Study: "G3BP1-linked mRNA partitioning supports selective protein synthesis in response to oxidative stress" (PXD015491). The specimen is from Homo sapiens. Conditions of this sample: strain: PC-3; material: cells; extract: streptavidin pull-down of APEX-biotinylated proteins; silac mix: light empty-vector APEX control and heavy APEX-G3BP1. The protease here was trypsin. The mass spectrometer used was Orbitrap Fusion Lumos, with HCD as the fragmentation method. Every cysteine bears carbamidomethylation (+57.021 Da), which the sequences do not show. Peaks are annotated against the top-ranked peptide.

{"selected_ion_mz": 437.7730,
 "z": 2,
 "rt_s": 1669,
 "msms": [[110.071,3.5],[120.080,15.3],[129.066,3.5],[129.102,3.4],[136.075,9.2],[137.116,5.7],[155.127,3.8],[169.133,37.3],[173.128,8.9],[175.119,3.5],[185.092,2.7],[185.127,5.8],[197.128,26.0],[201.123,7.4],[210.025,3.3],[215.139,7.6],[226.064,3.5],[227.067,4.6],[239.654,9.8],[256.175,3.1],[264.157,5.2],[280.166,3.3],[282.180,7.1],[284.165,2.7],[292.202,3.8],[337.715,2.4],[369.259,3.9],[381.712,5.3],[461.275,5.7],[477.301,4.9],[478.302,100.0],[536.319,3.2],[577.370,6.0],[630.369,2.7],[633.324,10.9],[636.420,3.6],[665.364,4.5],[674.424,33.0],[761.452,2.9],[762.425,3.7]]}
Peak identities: y1 +R[+10.0083] (185.127) | y2 +P (282.180) | y4 +PV (478.302) | y4++ (239.654) | y5 +V (577.370) | y6 +P (674.424) | y6++ (337.715) | y7 +S (761.452) | b2 +LS (201.123) | y4-NH3 (461.275) | b3-H2O (280.166) | a2 (173.128) | int(PV-CO) (169.133) | int(SP) (185.092) | int(PV) (197.128)
Sequences that fit:
1. LSPVPVPR[+10.0083] (very high, 99%)
Modifications: a heavy SILAC label on R8
Calculated mass: 873.5312 Da
Precursor mass error: +0.3 ppm
Explained intensity: 68%
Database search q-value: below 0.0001
Protein match: RNA-binding protein Raly (RALY, Q9UKM9)
Residues: 134-141
Protein's organism: Homo sapiens
Measured neutral mass: 873.531 Da